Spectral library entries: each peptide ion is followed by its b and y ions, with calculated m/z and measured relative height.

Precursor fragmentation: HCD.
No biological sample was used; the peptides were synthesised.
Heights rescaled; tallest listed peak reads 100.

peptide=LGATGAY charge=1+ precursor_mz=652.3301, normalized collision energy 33
171.113 = 82 <b2+>
182.081 = 88 <y1+>
242.150 = 100 <b3+>
253.118 = 71 <y2+>
310.140 = 24 <y3+>
343.198 = 62 <b4+>
400.219 = 46 <b5+>
411.187 = 54 <y4+>
471.256 = 52 <b6+>
482.225 = 6 <y5+>
539.246 = 5 <y6+>

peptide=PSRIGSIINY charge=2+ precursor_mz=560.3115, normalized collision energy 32
182.081 = 27 <y1+>
185.092 = 1 <b2+>
296.124 = 32 <y2+>
299.669 = 5 <b6++>
341.193 = 4 <b3+>
356.211 = 14 <b7++>
409.208 = 2 <y3+>
412.753 = 7 <b8++>
454.277 = 2 <b4+>
469.775 = 11 <b9++>
511.299 = 3 <b5+>
598.331 = 23 <b6+>
711.415 = 100 <b7+>
824.499 = 72 <b8+>
935.531 = 2 <y8+>
938.542 = 23 <b9+>
1022.563 = 3 <y9+>

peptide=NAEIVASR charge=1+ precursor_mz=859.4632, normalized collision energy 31
175.119 = 60 <y1+>
186.087 = 50 <b2+>
262.151 = 15 <y2+>
315.130 = 80 <b3+>
333.188 = 17 <y3+>
428.214 = 100 <b4+>
432.257 = 17 <y4+>
527.282 = 41 <b5+>
545.341 = 80 <y5+>
598.320 = 15 <b6+>
745.420 = 7 <y7+>

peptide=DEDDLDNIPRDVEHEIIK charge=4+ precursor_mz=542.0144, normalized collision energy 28
147.113 = 8 <y1+>
245.077 = 55 <b2+>
260.197 = 4 <y2+>
320.195 = 4 <y5++>
360.104 = 9 <b3+>
373.281 = 4 <y3+>
412.563 = 5 <y10+++>
434.250 = 5 <y7++>
450.258 = 1 <y11+++>
475.131 = 4 <b4+>
488.272 = 6 <y12+++>
502.324 = 4 <y4+>
526.614 = 39 <y13+++>
564.309 = 28 <y14+++>
569.814 = 3 <y9++>
602.651 = 18 <y15+++>
618.341 = 84 <y10++>
639.382 = 6 <y5+>
640.994 = 36 <y16+++>
674.883 = 16 <y11++>
731.904 = 47 <y12++>
768.425 = 4 <y6+>
789.418 = 100 <y13++>
845.960 = 44 <y14++>
903.473 = 4 <y15++>

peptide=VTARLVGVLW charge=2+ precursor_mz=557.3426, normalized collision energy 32
201.123 = 2 <b2+>
205.097 = 68 <y1+>
318.181 = 36 <y2+>
349.221 = 2 <b7++>
398.756 = 1 <b8++>
428.262 = 4 <b4+>
541.346 = 4 <b5+>
640.414 = 10 <b6+>
697.436 = 28 <b7+>
796.504 = 100 <b8+>
909.588 = 82 <b9+>
913.562 = 6 <y8+>
1014.609 = 3 <y9+>

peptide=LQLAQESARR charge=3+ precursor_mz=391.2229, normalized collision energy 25
175.119 = 2 <y1+>
242.150 = 11 <b2+>
245.148 = 2 <y4++>
373.699 = 3 <y6++>
409.217 = 19 <y7++>
465.759 = 100 <y8++>
529.789 = 30 <y9++>

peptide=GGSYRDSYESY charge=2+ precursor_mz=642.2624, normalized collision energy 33
182.081 = 100 <y1+>
202.082 = 3 <b3+>
269.113 = 70 <y2+>
398.156 = 2 <y3+>
443.688 = 1 <b8++>
508.209 = 2 <b9++>
521.247 = 7 <b5+>
551.725 = 2 <b10++>
636.274 = 9 <b6+>
723.306 = 22 <b7+>
886.369 = 43 <b8+>
919.379 = 3 <y7+>
1015.412 = 87 <b9+>
1082.443 = 1 <y8+>
1102.444 = 19 <b10+>

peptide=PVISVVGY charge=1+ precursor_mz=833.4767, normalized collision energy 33
182.081 = 6 <y1+>
197.128 = 100 <b2+>
239.103 = 5 <y2+>
310.213 = 69 <b3+>
338.171 = 14 <y3+>
397.245 = 79 <b4+>
496.313 = 33 <b5+>
595.381 = 18 <b6+>
652.403 = 4 <b7+>

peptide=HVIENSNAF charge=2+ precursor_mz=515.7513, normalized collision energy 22
166.086 = 87 <y1+>
237.123 = 32 <y2+>
297.156 = 4 <b5++>
340.672 = 9 <b6++>
350.219 = 13 <b3+>
433.212 = 100 <b8++>
479.261 = 13 <b4+>
593.304 = 26 <b5+>
680.336 = 25 <b6+>
794.379 = 66 <b7+>
865.416 = 85 <b8+>

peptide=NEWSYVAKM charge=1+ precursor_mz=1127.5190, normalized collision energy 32
244.093 = 100 <b2+>
278.153 = 29 <y2+>
349.190 = 22 <y3+>
430.172 = 96 <b3+>
448.259 = 15 <y4+>
517.204 = 60 <b4+>
611.322 = 11 <y5+>
680.267 = 13 <b5+>
698.354 = 10 <y6+>
779.336 = 18 <b6+>